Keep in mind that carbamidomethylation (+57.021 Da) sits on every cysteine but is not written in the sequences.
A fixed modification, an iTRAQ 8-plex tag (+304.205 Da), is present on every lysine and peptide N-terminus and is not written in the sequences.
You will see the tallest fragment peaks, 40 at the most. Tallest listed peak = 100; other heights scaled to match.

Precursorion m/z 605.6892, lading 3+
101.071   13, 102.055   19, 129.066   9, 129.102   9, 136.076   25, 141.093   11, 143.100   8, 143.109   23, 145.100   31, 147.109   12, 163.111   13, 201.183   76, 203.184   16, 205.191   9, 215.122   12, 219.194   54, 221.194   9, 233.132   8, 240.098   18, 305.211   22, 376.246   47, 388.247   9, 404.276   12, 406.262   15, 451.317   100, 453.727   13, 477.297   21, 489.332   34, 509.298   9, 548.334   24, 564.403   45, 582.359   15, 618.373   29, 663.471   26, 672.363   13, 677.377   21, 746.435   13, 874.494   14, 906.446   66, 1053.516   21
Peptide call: TAAENDFVVLK
Estimated confidence: 99%
Calculated mass: 1814.0399 Da
Explained intensity: 40%
Bond coverage: 9 of 10
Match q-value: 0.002
Order taken from the database: N5-D6
What each peak is:
  102.055 imm. E
  305.211 whole tag
  406.262 b1
  451.317 y1
  477.297 b2
  548.334 b3
  564.403 y2
  663.471 y3
  677.377 b4
  906.446 b6
  1053.516 b7

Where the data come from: Derived from Homo sapiens. Sample conditions: material: uterosacral ligament connective tissue. The proteins had been digested by trypsin. The measurements were made on Q Exactive.